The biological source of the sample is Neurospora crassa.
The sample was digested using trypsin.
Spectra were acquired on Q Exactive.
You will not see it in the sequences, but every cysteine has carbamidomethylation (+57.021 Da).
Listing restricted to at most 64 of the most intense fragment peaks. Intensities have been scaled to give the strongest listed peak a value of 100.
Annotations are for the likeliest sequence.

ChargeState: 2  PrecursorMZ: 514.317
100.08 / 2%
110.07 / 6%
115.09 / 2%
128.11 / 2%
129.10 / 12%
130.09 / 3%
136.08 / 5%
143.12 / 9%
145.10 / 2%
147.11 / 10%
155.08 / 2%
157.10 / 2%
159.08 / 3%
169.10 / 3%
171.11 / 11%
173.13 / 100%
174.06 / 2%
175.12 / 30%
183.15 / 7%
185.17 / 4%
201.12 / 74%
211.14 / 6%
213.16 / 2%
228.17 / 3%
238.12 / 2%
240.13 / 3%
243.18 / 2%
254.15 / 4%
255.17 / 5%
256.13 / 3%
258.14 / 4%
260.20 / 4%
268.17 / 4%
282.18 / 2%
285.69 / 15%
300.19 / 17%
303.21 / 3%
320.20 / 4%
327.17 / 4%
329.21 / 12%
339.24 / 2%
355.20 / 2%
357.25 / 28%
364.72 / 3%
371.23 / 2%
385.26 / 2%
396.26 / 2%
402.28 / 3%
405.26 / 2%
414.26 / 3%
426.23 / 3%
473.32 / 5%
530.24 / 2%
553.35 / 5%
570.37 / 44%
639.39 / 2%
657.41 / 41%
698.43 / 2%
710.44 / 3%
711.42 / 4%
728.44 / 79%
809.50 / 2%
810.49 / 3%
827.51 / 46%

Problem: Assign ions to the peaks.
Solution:
m/z 175.12: y1
m/z 303.21: y2
m/z 402.28: y3
m/z 473.32: y4
m/z 570.37: y5
m/z 285.69: y5²⁺
m/z 657.41: y6
m/z 329.21: y6²⁺
m/z 728.44: y7
m/z 364.72: y7²⁺
m/z 827.51: y8
m/z 414.26: y8²⁺
m/z 201.12: b2
m/z 300.19: b3
m/z 371.23: b4
m/z 385.26: y3-NH3
m/z 553.35: y5-NH3
m/z 639.39: y6-H2O
m/z 320.20: y6-H2O²⁺
m/z 710.44: y7-H2O
m/z 711.42: y7-NH3
m/z 809.50: y8-H2O
m/z 810.49: y8-NH3
m/z 405.26: y8-H2O²⁺
m/z 282.18: b3-H2O
m/z 173.13: a2
m/z 143.12: int VA-CO
m/z 159.08: int AS
m/z 169.10: int PA
m/z 171.11: int VA
m/z 185.17: int LV-CO
m/z 213.16: int LV
m/z 228.17: int VK
m/z 238.12: int ASP-H2O
m/z 240.13: int VAS-H2O
m/z 256.13: int ASP
m/z 258.14: int VAS
m/z 268.17: int PAV
m/z 327.17: int ASPA
m/z 355.20: int VASP
m/z 396.26: int PAVK

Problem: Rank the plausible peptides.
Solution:
1. SLVASPAVKR (0.99)

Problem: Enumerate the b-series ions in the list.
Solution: b2, b3 and b4.

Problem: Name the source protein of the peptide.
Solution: Small ribosomal subunit protein uS5 (NCU06047, Q7S503), residues 187 to 196.

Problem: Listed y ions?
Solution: y1, y2, y3, y4, y5, y6, y7 and y8.

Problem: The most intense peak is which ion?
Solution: You are looking at a2 at m/z 173.13, which corresponds to the first 2 residues (SL), charge 1+, minus CO.